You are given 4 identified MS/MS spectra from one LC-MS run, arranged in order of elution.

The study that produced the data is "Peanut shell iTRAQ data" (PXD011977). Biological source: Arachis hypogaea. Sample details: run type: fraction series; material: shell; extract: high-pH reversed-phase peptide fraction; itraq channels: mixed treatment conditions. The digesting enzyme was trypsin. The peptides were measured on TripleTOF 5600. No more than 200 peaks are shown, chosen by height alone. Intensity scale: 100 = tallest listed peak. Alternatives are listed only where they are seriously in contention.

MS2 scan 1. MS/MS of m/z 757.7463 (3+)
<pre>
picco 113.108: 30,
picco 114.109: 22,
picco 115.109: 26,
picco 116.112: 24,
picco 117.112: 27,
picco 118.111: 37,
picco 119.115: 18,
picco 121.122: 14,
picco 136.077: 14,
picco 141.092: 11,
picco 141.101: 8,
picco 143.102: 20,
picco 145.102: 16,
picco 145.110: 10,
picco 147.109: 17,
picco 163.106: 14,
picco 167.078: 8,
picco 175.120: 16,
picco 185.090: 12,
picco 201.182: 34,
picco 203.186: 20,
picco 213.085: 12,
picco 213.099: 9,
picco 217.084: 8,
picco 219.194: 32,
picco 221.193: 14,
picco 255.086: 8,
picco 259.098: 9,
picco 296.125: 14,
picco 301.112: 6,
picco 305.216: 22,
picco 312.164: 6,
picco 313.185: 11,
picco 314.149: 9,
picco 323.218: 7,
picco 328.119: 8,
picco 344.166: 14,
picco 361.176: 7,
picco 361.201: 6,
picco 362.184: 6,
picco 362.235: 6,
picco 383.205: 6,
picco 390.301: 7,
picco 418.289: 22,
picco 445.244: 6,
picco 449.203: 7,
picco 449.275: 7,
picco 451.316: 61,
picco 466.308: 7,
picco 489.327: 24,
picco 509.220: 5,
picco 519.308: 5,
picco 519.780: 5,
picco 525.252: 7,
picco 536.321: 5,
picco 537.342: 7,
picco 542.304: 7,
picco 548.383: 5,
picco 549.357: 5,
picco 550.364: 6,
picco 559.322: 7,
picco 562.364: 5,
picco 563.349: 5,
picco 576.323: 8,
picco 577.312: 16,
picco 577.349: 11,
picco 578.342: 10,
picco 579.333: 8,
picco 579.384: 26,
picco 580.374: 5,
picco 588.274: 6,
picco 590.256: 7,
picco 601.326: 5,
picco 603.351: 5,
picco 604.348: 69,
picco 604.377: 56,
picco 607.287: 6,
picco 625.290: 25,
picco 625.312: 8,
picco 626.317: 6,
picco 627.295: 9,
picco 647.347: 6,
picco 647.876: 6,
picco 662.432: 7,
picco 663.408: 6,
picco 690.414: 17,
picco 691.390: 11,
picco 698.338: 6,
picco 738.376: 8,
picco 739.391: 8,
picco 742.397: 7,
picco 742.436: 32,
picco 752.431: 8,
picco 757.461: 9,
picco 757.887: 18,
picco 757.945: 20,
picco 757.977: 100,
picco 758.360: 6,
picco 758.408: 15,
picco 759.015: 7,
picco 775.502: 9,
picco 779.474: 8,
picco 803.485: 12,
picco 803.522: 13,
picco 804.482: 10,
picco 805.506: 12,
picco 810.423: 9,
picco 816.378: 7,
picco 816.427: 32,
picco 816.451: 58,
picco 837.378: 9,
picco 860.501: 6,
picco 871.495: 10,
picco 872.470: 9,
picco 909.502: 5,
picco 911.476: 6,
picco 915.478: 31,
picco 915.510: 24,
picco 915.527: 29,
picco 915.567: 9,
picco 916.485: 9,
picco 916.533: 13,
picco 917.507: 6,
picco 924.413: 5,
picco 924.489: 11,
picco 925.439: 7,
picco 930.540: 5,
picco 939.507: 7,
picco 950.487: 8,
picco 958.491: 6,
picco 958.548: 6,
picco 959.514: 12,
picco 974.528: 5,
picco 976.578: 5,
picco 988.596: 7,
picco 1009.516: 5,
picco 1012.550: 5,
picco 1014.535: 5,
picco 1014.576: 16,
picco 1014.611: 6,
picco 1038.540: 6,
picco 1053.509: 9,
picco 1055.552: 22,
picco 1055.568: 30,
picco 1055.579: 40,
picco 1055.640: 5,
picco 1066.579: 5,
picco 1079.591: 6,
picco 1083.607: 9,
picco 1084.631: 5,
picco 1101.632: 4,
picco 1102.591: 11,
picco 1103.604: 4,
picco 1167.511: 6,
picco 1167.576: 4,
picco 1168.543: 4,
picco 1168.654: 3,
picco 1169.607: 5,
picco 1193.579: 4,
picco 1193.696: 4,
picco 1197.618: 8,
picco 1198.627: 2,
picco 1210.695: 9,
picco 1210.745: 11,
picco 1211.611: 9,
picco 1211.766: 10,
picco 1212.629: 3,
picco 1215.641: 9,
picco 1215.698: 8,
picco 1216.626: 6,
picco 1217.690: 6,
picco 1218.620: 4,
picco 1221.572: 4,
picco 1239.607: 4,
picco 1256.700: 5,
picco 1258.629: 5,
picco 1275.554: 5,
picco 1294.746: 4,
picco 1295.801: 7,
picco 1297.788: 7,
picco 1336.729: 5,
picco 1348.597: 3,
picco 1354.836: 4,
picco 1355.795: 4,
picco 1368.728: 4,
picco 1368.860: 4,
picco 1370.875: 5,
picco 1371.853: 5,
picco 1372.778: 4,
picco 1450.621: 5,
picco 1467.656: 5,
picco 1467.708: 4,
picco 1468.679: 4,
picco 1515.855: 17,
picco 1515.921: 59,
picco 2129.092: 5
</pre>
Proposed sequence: (itraq8)-LADPDVVSNPSEYQK(itraq8) via the M+1 peak
Assignment confidence: almost certain, 98%
Alternatives: none in contention
Bonds covered: 12 of 14; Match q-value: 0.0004
Matched peaks: {"451.316": "y1+", "579.384": "y2+", "742.436": "y3+", "871.495": "y4+", "1055.568": "y6+", "1169.607": "y7+", "418.289": "b1+", "489.327": "b2+", "604.348": "b3+", "816.451": "b5+", "915.510": "b6+", "1014.576": "b7+", "1215.641": "b9+", "1038.540": "y6-NH3+", "519.780": "y6-NH3++", "1239.607": "y8-NH3+", "1083.607": "b8-H2O+", "1197.618": "b9-H2O+", "390.301": "a1+", "136.077": "Y immonium", "113.108": "reporter ion", "114.109": "reporter ion", "115.109": "reporter ion", "116.112": "reporter ion", "117.112": "reporter ion", "118.111": "reporter ion", "119.115": "reporter ion", "121.122": "reporter ion", "1198.627": "b9-H2O+ M+1"}

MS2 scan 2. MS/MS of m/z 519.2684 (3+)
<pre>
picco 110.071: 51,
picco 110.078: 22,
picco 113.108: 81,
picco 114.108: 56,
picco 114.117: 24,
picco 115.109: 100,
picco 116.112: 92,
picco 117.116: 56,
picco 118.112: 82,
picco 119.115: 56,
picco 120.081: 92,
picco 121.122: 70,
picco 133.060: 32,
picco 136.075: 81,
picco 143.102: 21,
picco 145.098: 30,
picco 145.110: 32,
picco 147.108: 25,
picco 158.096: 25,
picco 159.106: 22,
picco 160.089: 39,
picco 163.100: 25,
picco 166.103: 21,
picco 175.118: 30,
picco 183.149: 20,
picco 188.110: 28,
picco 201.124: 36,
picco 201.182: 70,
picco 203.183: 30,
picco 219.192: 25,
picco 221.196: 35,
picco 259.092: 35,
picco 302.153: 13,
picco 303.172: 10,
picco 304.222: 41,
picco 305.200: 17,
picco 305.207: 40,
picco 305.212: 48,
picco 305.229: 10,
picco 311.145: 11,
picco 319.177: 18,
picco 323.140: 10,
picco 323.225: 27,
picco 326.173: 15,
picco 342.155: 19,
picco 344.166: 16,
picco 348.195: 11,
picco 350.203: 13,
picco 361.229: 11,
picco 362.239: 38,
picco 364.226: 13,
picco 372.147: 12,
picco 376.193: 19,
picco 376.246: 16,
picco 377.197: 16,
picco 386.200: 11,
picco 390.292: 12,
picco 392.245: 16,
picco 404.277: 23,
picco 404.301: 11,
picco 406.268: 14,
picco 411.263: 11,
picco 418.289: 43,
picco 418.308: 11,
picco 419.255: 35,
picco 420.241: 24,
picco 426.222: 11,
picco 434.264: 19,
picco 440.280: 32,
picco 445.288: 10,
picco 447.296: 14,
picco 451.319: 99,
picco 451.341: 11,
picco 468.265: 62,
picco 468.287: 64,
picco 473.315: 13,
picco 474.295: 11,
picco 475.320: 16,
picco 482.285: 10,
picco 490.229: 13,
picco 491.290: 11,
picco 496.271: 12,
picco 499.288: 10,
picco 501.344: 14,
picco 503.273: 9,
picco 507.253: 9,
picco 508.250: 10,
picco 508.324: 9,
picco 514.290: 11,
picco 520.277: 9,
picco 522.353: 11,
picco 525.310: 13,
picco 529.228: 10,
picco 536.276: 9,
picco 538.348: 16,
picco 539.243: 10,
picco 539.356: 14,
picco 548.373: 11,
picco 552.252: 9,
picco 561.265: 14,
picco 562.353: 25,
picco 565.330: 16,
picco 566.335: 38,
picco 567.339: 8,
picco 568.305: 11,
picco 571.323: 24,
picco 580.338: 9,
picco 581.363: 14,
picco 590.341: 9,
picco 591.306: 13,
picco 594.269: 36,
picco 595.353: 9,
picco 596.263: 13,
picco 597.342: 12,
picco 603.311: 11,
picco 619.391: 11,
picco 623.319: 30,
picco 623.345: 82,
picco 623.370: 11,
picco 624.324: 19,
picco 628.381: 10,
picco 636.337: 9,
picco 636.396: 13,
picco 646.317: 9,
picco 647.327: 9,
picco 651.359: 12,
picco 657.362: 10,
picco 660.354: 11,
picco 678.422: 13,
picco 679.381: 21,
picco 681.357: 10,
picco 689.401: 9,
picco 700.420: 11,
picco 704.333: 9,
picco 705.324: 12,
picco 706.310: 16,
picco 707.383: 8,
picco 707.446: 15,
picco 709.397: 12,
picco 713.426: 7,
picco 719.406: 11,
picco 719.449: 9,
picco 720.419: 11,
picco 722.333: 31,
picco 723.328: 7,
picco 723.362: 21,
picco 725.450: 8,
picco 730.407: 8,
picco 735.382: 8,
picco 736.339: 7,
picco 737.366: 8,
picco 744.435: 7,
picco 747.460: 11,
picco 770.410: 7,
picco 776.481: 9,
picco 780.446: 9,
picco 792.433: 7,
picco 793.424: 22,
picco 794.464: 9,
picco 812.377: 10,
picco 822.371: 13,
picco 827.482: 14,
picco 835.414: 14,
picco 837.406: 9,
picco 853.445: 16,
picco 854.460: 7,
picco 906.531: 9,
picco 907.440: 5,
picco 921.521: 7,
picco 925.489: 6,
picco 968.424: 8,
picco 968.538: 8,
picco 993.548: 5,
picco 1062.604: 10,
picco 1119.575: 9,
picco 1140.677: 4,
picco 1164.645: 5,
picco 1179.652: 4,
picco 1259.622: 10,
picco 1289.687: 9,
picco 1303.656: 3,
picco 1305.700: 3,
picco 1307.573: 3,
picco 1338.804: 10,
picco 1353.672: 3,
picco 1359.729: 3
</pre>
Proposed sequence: (itraq8)-GGFGPLQSMGSGR via the M+1 peak
Assignment confidence: highly likely, 85%
Alternatives: none in contention
Bonds covered: 10 of 12; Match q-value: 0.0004
Matched peaks: {"175.118": "y1+", "319.177": "y3+", "160.089": "y3++", "376.193": "y4+", "594.269": "y6+", "722.333": "y7+", "835.414": "y8+", "362.239": "b1+", "419.255": "b2+", "566.335": "b3+", "623.345": "b4+", "158.096": "y1-NH3+", "302.153": "y3-NH3+", "595.353": "a4+", "305.212": "whole tag", "113.108": "reporter ion", "114.108": "reporter ion", "114.117": "reporter ion", "115.109": "reporter ion", "116.112": "reporter ion", "117.116": "reporter ion", "118.112": "reporter ion", "119.115": "reporter ion", "121.122": "reporter ion", "567.339": "b3+ M+1"}

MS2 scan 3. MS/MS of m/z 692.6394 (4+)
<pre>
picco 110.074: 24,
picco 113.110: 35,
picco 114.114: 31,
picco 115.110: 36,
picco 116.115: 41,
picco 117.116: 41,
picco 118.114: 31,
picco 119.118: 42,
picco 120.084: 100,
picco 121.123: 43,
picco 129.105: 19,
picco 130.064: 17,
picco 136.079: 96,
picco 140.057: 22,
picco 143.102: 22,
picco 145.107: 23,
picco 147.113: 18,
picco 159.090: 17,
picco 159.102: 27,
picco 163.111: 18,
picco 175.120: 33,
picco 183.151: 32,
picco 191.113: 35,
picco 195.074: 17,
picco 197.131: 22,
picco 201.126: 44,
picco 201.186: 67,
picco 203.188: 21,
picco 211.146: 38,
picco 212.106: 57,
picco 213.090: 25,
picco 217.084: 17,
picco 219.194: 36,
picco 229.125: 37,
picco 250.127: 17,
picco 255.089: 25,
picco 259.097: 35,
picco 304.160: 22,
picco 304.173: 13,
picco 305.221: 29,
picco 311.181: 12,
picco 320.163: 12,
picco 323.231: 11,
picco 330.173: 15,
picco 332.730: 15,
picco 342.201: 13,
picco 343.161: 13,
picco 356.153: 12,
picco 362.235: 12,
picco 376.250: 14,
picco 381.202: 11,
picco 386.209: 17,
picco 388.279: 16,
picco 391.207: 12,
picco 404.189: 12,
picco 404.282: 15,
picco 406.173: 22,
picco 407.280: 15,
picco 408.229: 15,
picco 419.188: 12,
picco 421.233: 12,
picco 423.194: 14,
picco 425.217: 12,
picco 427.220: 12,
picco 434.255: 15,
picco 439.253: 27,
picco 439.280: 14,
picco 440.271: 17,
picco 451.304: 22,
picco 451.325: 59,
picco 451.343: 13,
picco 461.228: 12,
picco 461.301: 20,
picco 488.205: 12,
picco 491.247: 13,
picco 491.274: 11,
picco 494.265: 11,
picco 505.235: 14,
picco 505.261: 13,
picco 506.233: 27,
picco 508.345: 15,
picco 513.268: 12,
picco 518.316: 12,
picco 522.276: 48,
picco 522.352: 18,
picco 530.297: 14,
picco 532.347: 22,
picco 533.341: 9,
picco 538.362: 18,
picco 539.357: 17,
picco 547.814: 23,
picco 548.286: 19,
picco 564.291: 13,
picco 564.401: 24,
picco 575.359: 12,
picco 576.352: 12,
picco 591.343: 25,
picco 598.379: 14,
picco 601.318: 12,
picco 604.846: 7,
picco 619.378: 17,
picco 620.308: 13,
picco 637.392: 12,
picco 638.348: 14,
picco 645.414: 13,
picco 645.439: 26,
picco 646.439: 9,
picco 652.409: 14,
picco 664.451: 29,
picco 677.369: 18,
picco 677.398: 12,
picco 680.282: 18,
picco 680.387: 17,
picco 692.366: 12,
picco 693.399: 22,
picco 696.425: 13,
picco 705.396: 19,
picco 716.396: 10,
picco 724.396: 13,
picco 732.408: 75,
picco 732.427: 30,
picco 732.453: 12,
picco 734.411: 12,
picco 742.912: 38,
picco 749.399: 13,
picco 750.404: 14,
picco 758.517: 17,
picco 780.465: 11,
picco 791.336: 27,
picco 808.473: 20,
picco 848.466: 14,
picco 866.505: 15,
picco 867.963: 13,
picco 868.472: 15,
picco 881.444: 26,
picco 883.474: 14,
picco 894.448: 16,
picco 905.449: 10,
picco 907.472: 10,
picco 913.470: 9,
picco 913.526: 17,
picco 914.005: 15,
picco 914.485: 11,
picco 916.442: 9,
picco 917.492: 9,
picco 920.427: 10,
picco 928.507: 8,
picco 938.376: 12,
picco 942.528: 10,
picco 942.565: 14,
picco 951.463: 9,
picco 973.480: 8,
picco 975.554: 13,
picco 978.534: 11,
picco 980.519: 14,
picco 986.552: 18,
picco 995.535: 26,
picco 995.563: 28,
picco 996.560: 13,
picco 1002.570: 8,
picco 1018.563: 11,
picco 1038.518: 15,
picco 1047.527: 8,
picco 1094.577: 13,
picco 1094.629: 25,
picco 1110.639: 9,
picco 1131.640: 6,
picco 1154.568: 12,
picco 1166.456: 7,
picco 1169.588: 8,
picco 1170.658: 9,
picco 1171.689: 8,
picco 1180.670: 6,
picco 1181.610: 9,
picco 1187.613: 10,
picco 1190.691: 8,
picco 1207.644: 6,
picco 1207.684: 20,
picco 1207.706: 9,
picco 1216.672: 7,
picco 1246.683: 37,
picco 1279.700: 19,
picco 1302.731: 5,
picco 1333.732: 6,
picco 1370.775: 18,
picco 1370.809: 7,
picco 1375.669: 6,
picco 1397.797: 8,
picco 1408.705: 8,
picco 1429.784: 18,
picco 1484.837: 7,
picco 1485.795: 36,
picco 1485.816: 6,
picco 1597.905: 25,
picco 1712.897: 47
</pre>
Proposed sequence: NPNPVPIPLIDINYLVESDGRK(itraq8)
Assignment confidence: almost certain, 99%
Alternatives: none in contention
Error: +2.2 ppm; Bonds covered: 15 of 21; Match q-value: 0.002
Matched peaks: {"451.325": "y1+", "664.451": "y3+", "332.730": "y3++", "866.505": "y5+", "995.535": "y6+", "1094.629": "y7+", "547.814": "y7++", "1207.684": "y8+", "1370.775": "y9+", "1484.837": "y10+", "742.912": "y10++", "1597.905": "y11+", "1712.897": "y12+", "913.526": "y13++", "1018.563": "y15++", "212.106": "b2+", "423.194": "b4+", "522.276": "b5+", "732.408": "b7+", "942.565": "b9+", "1170.658": "b11+", "1397.797": "b13+", "646.439": "y3-H2O+", "978.534": "y6-NH3+", "1190.691": "y8-NH3+", "677.369": "y9-NH3++", "734.411": "y10-NH3++", "848.466": "y12-NH3++", "195.074": "b2-NH3+", "406.173": "b4-NH3+", "505.235": "b5-NH3+", "601.318": "b6-H2O+", "408.229": "PNPV internal", "506.233": "DINY internal", "136.079": "Y immonium", "113.110": "reporter ion", "114.114": "reporter ion", "115.110": "reporter ion", "116.115": "reporter ion", "117.116": "reporter ion", "118.114": "reporter ion", "119.118": "reporter ion"}

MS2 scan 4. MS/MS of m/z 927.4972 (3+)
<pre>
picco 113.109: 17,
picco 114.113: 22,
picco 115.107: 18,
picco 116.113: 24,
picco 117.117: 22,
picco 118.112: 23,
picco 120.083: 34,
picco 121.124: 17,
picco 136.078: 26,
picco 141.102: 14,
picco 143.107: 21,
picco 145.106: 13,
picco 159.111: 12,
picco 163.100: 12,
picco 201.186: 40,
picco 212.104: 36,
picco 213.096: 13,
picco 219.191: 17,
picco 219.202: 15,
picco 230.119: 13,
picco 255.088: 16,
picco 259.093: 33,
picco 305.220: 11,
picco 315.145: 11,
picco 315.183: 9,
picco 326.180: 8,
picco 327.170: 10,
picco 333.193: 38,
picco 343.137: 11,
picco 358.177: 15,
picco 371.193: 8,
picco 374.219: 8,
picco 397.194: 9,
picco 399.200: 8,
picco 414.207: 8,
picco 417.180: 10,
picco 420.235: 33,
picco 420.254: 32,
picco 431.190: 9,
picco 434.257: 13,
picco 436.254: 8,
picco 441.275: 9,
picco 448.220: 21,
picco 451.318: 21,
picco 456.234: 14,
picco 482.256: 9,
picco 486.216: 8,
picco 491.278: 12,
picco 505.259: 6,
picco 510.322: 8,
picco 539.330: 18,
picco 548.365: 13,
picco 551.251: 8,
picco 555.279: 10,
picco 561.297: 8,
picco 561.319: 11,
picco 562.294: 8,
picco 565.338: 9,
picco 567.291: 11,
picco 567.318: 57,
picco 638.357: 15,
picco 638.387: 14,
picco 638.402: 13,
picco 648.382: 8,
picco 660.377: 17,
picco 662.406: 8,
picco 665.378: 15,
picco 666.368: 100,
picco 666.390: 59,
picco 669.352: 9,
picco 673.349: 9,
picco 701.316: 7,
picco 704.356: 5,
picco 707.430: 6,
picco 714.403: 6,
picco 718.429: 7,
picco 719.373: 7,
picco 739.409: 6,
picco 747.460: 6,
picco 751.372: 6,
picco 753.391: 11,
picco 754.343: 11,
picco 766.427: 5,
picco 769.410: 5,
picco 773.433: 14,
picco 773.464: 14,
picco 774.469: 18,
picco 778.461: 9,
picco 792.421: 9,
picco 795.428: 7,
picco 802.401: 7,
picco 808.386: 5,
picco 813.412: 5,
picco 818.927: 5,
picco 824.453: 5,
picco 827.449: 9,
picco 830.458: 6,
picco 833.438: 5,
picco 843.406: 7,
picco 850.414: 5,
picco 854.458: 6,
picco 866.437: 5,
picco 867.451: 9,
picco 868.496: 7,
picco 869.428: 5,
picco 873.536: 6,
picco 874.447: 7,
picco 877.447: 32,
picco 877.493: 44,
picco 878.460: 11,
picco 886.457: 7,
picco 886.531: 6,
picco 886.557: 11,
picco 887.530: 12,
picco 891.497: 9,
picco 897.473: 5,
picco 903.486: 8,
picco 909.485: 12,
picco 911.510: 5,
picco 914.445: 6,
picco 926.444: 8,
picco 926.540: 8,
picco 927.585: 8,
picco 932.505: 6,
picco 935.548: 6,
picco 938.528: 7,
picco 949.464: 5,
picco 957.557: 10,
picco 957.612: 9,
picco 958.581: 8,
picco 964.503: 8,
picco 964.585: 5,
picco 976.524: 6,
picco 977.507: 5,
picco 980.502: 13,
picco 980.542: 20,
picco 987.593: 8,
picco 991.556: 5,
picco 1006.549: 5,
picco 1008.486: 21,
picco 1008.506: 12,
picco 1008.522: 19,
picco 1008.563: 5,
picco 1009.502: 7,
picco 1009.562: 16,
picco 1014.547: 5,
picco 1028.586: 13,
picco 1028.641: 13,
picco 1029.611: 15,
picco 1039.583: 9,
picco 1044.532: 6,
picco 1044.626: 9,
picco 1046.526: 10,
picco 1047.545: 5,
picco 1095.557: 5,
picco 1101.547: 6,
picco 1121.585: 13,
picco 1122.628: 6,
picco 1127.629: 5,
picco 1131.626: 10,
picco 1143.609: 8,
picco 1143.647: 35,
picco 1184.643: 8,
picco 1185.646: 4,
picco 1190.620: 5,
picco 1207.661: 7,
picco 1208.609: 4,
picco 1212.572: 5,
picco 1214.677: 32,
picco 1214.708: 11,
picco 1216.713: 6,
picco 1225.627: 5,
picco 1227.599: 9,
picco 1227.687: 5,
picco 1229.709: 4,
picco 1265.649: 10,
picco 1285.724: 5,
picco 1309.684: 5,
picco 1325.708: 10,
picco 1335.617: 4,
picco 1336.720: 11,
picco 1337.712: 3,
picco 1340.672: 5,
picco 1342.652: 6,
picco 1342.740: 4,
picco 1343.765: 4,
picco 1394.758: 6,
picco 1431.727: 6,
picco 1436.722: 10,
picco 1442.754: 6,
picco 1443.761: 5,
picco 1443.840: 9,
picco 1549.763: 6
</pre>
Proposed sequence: (itraq8)-DFVPNMISGATQADAAILVIDASR via the M+1 peak
Assignment confidence: almost certain, 98%
Alternatives: none in contention
Bonds covered: 17 of 23; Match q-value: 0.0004
Matched peaks: {"333.193": "y3+", "448.220": "y4+", "561.297": "y5+", "660.377": "y6+", "773.464": "y7+", "886.531": "y8+", "957.557": "y9+", "1143.647": "y11+", "1214.677": "y12+", "1342.740": "y13+", "420.235": "b1+", "567.318": "b2+", "666.368": "b3+", "1008.506": "b6+", "1121.585": "b7+", "1208.609": "b8+", "1265.649": "b9+", "315.183": "y3-H2O+", "431.190": "y4-NH3+", "1325.708": "y13-NH3+", "877.493": "y18-H2O++", "1190.620": "b8-H2O+", "638.387": "a3+", "371.193": "DAAI internal", "113.109": "reporter ion", "114.113": "reporter ion", "115.107": "reporter ion", "116.113": "reporter ion", "117.117": "reporter ion", "118.112": "reporter ion", "774.469": "y7+ M+1", "887.530": "y8+ M+1", "1009.502": "b6+ M+1"}